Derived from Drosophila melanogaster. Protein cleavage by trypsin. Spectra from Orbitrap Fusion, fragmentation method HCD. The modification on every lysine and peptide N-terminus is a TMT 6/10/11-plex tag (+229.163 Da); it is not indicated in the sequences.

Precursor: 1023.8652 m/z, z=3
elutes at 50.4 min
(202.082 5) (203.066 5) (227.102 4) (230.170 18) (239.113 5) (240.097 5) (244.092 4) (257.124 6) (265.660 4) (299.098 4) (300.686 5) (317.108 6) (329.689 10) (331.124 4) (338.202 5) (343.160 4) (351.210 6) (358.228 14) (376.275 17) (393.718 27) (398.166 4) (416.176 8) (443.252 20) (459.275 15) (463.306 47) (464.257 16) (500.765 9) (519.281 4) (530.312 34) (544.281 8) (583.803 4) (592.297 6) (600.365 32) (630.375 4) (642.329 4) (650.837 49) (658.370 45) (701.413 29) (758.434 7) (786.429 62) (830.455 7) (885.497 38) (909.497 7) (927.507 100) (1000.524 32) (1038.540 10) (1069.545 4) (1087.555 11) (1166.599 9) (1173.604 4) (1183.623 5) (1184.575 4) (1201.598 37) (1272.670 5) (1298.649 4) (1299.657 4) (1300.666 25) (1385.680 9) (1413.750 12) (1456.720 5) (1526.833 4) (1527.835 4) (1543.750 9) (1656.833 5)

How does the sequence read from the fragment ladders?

With m/z 1023.8652 and charge 3+, the precursor has a neutral mass of 3068.574 Da.

y ions: C-terminus first, starting mass water plus a proton (19.018):
y1 376.275: +357.257 = K(+229.16)
y2 463.306: +87.031 = S
y3 600.365: +137.059 = H
y4 701.413: +101.048 = T
y5 830.455: +129.042 = E
y6 927.507: +97.052 = P
y8 1183.623: +256.116 = a mass that would fit Q + Q
y9 1298.649: +115.026 = D
y10 1385.680: +87.031 = S
y11 1456.720: +71.040 = A
y12 1543.750: +87.030 = S
y13 1656.833: +113.083 = L/I
Taking the last y ion from MH+ leaves 1412.75 = a stretch of undetermined residues

Reading the b ions from the N-terminus, with a proton (1.007) as the start:
b1 358.228: +357.221 = Q with the terminal +229.16
b2 459.275: +101.047 = T
b3 530.312: +71.037 = A
b4 658.370: +128.058 = Q
b5 786.429: +128.059 = Q
b6 885.497: +99.068 = V
b7 1000.524: +115.027 = D
b8 1087.555: +87.031 = S
b9 1201.598: +114.043 = N
b10 1300.666: +99.068 = V
b11 1413.750: +113.084 = L/I
b12 1526.833: +113.083 = L/I

From these steps alone: QTAQQVDSNVLLSASD[gap 256.116]PETHSK. Read L as L or I.

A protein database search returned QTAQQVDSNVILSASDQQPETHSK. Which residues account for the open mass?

- QQ: calculated 256.117, observed 256.116
Peptide mass: 3068.578 Da (calculated).

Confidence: very strong
Ion assignments: y1 (376.28), y2 (463.31), y3 (600.37), y3^2 (300.69), y4 (701.41), y4^2 (351.21), y5 (830.46), y6 (927.51), y6^2 (464.26), y8 (1183.62), y9 (1298.65), y10 (1385.68), y11 (1456.72), y12 (1543.75), y13 (1656.83), b1 (358.23), b2 (459.28), b3 (530.31), b4 (658.37), b5 (786.43), b6 (885.50), b7 (1000.52), b8 (1087.56), b9 (1201.60), b10 (1300.67), b11 (1413.75), b12 (1526.83), y6-H2O (909.50), y7-NH3 (1038.54), y7-H2O^2 (519.28), y8-NH3 (1166.60), y8-NH3^2 (583.80), b8-H2O (1069.55), b9-NH3 (1184.58), a4 (630.38), a5 (758.43), a9 (1173.60), a10 (1272.67), SN internal (202.08), DS internal (203.07), PE internal (227.10), TH internal (239.11), DQ internal (244.09), QQ internal (257.12), DSN-H2O internal (299.10), DSN internal (317.11), SDQ internal (331.12), QVD internal (343.16), VDSN internal (416.18), intact tag (230.17), y9+i (1299.66), b12+i (1527.84)